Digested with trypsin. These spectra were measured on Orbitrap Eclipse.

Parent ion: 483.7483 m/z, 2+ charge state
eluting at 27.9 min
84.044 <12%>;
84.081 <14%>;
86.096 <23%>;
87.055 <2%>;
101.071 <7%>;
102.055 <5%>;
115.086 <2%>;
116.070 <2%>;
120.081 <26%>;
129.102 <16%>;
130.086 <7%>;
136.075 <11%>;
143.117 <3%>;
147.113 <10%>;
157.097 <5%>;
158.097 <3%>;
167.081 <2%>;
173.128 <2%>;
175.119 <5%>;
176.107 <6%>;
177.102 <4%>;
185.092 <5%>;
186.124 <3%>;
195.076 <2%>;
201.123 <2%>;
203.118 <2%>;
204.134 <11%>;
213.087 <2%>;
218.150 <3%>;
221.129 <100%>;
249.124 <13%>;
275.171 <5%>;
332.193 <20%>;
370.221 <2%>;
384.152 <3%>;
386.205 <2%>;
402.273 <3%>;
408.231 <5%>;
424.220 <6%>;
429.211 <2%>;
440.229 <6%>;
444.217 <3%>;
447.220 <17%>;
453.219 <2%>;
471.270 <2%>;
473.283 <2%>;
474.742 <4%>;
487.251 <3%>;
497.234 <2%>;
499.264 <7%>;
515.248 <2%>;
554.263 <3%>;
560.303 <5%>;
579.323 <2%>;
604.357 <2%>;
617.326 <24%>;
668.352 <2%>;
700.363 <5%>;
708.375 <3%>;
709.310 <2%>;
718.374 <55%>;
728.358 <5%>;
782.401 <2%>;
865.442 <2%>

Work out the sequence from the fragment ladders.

The 2+ precursor ion, m/z 483.7483, has neutral mass 965.482 Da.

y ions, from the C-terminus, starting at water plus a proton (19.018):
y1 147.113: +128.095 = K
y2 204.134: +57.021 = G
y3 275.171: +71.037 = A
y4 332.193: +57.022 = G
y5 447.220: +115.027 = D
y6 560.303: +113.083 = L/I
y7 617.326: +57.023 = G
y8 718.374: +101.048 = T
y9 865.442: +147.068 = F
Subtracting the last y ion from MH+: 101.05 = T

Peptide: TFTGIDGAGK | calculated mass: 965.482 Da. The steps do not tell L from I, so the letters chosen there are not shown by the ladders.

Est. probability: 0.99
Peaks accounted for:
a2 221.129
y8 718.374
Imm-F 120.081
y7 617.326
Imm-L/I 86.096
y4 332.193
y5 447.220
y1-H2O 129.102
Imm-K-NH3 84.081
b2 249.124
y2 204.134
y1 147.113
y1-NH3 130.086
y9-H2O²⁺ 424.220
y8-H2O 700.363
y6 560.303
y3 275.171
precursor-H2O²⁺ 474.742
y2-H2O 186.124
y9 865.442
y5-H2O 429.211